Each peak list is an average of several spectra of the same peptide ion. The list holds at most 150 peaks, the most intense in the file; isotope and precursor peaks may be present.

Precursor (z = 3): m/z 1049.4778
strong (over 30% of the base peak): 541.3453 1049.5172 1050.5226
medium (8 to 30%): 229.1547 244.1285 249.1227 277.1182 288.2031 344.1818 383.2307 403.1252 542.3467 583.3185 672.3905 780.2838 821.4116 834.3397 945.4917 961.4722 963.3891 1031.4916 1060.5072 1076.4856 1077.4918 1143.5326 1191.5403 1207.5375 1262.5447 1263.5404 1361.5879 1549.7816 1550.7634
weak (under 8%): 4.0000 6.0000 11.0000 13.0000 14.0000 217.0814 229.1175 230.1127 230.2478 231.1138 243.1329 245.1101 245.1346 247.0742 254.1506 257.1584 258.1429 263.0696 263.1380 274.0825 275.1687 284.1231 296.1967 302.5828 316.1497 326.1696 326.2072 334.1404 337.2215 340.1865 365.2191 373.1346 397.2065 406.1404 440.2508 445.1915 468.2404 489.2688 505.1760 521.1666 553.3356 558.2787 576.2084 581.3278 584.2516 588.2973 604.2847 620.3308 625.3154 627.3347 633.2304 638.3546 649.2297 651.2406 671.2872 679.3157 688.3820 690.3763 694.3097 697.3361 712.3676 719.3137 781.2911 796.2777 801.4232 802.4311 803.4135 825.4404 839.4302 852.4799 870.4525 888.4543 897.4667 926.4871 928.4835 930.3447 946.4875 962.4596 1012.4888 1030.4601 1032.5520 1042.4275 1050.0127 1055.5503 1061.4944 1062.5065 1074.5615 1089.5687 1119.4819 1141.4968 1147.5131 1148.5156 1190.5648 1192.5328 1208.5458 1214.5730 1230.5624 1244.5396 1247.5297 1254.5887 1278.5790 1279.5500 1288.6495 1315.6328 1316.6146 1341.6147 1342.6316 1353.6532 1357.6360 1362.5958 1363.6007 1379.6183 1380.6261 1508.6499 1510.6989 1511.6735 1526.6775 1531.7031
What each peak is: y2 288.2031, y5 541.3453, y6 672.3905, y7 801.4232, y8 888.4543, y9 945.4917, y10 1060.5072, y11 1207.5375, y11++ 604.2847, y12 1278.5790, y13 1379.6183, y14 1526.6775, b2 277.1182, b6 651.2406, b7 780.2838, b10 1119.4819, b12 1247.5297, y8-H2O 870.4525, y11-CH4SO 1143.5326, y12-CH4SO 1214.5730, y13-CH4SO 1315.6328, y13-H2O 1361.5879, y14-H2O 1508.6499, b4-H2O 505.1760, b5-H2O 576.2084, b6-H2O 633.2304, a2 249.1227, int. PGV 254.1506, int. GEP 284.1231, int. PEI 340.1865, int. DAGE 373.1346, int. PEIG 397.2065, int. PEIGA 468.2404, int. PEIGAI 581.3278, y5 isotope 542.3467, b7 isotope 781.2911, y7 isotope 802.4311, y9 isotope 946.4875, y10 isotope 1061.4944, y10 2nd isotope 1062.5065, y11 isotope 1208.5458, y13-CH4SO isotope 1316.6146, y13-H2O isotope 1362.5958, y13-H2O 2nd isotope 1363.6007, y13 isotope 1380.6261
Best match: EFMDAGEPEIGAIM(ox)LFTAM(ox)DGSEMPGVIR, moderate; alternatively EFMDAGEPEIGAIM(ox)LFTAMDGSEM(ox)PGVIR, very weak
Protein: FKBP-type 16 kDa peptidyl-prolyl cis-trans isomerase (fkpB, P0AEM0)
Species: Escherichia coli

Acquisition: Species sampled: Escherichia coli. The method of fragmentation was HCD.